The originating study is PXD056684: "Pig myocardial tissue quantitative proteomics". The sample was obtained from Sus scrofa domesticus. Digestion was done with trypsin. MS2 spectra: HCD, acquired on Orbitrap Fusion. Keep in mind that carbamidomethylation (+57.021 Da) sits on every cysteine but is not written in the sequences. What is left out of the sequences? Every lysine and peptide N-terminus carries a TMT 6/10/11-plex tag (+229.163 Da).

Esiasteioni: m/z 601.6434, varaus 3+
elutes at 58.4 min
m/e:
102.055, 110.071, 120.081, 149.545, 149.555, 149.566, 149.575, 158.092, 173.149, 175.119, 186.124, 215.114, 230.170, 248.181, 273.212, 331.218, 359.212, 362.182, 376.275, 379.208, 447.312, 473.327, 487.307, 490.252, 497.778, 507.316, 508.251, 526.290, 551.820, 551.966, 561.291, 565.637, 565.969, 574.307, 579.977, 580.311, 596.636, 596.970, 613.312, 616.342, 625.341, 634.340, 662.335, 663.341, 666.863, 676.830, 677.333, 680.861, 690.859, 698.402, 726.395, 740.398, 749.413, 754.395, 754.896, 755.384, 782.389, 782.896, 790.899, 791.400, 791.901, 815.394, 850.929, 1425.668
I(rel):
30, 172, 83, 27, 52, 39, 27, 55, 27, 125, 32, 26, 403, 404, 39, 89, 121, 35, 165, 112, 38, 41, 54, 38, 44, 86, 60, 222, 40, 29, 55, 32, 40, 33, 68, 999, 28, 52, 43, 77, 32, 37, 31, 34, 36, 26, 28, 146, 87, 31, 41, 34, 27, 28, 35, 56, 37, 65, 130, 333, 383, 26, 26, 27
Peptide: EMATM(ox)KEEFGR [almost certain, 99%]
Modified residues: oxidation on M5 | Formula: C71[13C]8H129N17[15N]2O24S2 | Monoisotopic mass: 1801.9108 Da | Precursor error: -1.4 ppm
Fragment annotation: 175.119: y(1) | 379.208: y(3) | 508.251: y(4) | 497.778: y(6)^2 | 359.212: b(1) | 490.252: b(2) | 561.291: b(3) | 662.335: b(4) | 158.092: y(1)-NH3 | 215.114: y(2)-NH3 | 362.182: y(3)-NH3 | 613.312: y(8)-NH3^2 | 331.218: a(1) | 634.340: a(4) | 580.311: parent-CH4SO^3 | 102.055: imm E | 120.081: imm F | 230.170: whole tag